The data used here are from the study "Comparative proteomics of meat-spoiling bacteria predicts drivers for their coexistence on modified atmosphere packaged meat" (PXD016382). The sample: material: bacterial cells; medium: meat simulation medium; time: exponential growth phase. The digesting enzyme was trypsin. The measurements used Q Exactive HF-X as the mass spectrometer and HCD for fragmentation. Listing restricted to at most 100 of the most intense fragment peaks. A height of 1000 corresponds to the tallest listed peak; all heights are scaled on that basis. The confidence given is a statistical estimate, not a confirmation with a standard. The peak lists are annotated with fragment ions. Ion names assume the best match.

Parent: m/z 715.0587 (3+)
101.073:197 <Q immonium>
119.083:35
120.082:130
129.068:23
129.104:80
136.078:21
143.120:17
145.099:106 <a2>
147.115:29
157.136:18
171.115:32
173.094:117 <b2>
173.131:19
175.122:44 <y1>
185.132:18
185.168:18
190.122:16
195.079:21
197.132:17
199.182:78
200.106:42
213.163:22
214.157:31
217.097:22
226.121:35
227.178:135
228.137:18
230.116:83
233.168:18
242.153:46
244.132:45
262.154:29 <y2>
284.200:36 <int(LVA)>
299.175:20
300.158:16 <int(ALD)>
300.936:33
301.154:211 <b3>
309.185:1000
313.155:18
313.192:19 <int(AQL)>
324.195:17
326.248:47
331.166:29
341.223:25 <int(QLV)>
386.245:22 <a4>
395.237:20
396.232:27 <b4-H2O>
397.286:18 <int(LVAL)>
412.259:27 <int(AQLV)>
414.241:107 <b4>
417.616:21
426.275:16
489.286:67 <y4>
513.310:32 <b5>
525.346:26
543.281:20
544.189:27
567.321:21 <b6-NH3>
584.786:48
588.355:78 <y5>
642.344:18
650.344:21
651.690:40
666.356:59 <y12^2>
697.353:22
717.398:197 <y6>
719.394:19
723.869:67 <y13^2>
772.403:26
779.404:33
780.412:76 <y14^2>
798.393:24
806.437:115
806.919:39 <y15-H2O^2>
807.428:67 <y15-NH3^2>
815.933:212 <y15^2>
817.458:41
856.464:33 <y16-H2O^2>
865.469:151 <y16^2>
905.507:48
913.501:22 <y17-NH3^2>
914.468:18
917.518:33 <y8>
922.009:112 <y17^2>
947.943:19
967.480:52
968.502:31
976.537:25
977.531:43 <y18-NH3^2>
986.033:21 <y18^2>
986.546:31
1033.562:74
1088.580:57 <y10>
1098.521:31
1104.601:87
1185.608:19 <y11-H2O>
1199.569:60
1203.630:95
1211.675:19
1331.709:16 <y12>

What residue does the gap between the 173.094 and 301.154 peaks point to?
A difference of 128.060 is observed; it matches glutamine (Q), residue mass 128.059.

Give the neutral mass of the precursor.
In daltons, 2142.154, from (m/z − 1.00728) × 3.

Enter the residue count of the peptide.
Residue count: 20.

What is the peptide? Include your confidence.
1) TAQLVALDKN[Deamidated]GNTVEVNLSR	98%

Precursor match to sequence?
Computed m/z 715.0500, giving +12.2 ppm error.

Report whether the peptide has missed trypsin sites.
The count is 1, after K9.

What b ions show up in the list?
b2, b3, b4 and b5.

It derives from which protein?
Lipase chaperone (KII88_03015, A0AB35FYG5, Leuconostoc gelidum), residues 202 to 221; number of other genes with the same peptide: 2.